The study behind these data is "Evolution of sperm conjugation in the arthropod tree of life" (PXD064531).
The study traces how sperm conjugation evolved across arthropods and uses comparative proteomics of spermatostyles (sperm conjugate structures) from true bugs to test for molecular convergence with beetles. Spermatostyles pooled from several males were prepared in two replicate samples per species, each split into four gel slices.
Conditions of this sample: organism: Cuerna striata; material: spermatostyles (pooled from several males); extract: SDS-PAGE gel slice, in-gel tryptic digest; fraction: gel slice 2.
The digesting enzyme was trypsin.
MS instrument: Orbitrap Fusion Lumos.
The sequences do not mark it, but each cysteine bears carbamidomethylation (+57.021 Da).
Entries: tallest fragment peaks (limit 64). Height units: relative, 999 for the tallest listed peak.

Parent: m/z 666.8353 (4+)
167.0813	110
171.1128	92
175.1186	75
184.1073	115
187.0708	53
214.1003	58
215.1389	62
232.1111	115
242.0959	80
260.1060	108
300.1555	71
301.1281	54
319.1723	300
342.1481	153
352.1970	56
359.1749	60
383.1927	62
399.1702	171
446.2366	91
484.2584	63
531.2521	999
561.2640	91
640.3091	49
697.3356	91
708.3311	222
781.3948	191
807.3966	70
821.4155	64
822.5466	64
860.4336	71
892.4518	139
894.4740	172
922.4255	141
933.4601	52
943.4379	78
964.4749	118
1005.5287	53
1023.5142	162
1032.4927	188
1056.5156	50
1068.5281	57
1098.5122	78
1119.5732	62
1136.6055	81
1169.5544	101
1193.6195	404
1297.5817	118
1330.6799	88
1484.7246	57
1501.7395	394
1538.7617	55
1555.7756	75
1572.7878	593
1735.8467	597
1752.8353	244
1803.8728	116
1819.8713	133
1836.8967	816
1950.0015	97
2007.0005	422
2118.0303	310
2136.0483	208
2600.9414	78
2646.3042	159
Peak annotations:
mz,ion
171.1128,internal GI
175.1186,y1
187.0708,internal EG
215.1389,internal LT
232.1111,a2
242.0959,b2-H2O
260.1060,b2
300.1555,internal GIE
319.1723,y3
342.1481,b3-NH3
359.1749,b3
399.1702,b4-NH3
531.2521,y5
640.3091,b6-H2O
697.3356,b7-H2O
781.3948,y7
894.4740,y8
933.4601,b18-H2O++
1023.5142,y9
1068.5281,y20++
1119.5732,y10-NH3
1136.6055,y10
1193.6195,y11
1330.6799,y12
1484.7246,y14-NH3
1501.7395,y14
1572.7878,y15
1735.8467,y16
1752.8353,b17-H2O
1819.8713,y17-NH3
1836.8967,y17
2007.0005,y19
2118.0303,y20-H2O
2136.0483,y20
Candidate: QMVGIEGLTYAGNHGLEILHPDGSR [near certain, 99%]
PTMs: none
Formula: C115H182N34O37S
Calculated monoisotopic mass: 2663.3126 Da
Mass error: -0.2 ppm
Bond coverage: 17 of 24
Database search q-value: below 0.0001
Protein match: Trehalose 6-phosphate phosphatase (g.36273, A0A1B6GZM0)
Residues: 138-162
Neutral mass: 2663.312 Da